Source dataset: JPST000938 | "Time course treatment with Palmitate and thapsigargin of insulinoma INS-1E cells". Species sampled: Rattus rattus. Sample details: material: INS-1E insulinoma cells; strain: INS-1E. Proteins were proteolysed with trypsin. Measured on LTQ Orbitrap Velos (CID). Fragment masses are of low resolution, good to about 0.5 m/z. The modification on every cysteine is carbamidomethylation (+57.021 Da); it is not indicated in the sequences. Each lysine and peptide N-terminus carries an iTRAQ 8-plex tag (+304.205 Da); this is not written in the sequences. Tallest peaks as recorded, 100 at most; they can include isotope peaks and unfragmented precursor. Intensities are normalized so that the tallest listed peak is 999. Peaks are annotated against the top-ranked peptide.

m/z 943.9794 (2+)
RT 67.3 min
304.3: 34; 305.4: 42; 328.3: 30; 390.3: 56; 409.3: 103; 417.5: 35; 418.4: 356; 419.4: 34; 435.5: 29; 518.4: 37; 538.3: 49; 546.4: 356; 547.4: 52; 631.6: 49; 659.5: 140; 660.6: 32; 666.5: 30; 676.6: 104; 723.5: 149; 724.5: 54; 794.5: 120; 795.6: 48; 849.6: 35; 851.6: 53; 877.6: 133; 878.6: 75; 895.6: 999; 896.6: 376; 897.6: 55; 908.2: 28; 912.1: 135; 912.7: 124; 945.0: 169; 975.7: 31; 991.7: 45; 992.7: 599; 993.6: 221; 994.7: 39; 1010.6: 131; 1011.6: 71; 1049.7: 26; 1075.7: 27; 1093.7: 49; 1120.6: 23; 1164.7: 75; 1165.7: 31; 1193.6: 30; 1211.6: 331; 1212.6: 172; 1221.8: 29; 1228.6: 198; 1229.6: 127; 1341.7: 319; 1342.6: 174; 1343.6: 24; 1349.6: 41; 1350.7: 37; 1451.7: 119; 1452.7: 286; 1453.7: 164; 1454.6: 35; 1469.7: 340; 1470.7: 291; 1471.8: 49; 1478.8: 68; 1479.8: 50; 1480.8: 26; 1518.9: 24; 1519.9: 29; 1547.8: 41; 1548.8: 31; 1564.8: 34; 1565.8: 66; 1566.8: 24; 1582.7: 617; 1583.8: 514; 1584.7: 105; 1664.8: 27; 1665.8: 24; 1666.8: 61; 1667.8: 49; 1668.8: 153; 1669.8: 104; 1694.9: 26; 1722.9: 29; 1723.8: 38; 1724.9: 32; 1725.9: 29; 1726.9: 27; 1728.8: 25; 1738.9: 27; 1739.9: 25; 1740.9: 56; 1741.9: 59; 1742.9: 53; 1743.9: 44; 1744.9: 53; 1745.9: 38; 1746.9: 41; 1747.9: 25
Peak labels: 409.3 [y3 +SFR], 538.3 [y4 +E], 666.5 [y5 +Q], 723.5 [y6 +G], 794.5 [y7 +A], 895.6 [y8 +T], 1010.6 [y9 +D], 1228.6 [y10 +W[Dioxidation]], 1341.7 [y11 +I], 1469.7 [y12 +Q], 418.4 [b1 +L], 546.4 [b2 +Q], 659.5 [b3 +I], 877.6 [b4 +W[Dioxidation]], 992.7 [b5 +D], 1093.7 [b6 +T], 1164.7 [b7 +A], 1221.8 [b8 +G], 1478.8 [b10 +QE], 1565.8 [b11 +S], 304.3 [y2-H2O], 1211.6 [y10-NH3], 1451.7 [y12-H2O], 1452.7 [y12-NH3], 975.7 [b5-NH3], 1075.7 [b6-H2O], 1694.9 [b12-H2O], 390.3 [a1], 518.4 [a2], 631.6 [a3], 849.6 [a4], 419.4 [b1 M+1], 547.4 [b2 M+1], 660.6 [b3 M+1], 724.5 [y6 M+1], 795.6 [y7 M+1], 878.6 [b4 M+1], 896.6 [y8 M+1], 993.6 [b5 M+1], 1011.6 [y9 M+1], 1165.7 [b7 M+1], 1212.6 [y10-NH3 M+1], 1229.6 [y10 M+1], 1342.6 [y11 M+1], 1453.7 [y12-NH3 M+1], 1470.7 [y12 M+1], 1479.8 [b10 M+1], 1566.8 [b11 M+1]
Proposed peptides:
1. LQIW[Dioxidation]DTAGQESFR (fairly high)
Mods: dioxidation on W4
Elemental formula: C76[13C]7H127N22[15N]O27
Theoretical neutral mass: 1885.9477 Da
Intensity explained: 67%
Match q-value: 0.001
Order not shown by the fragments: F12-R13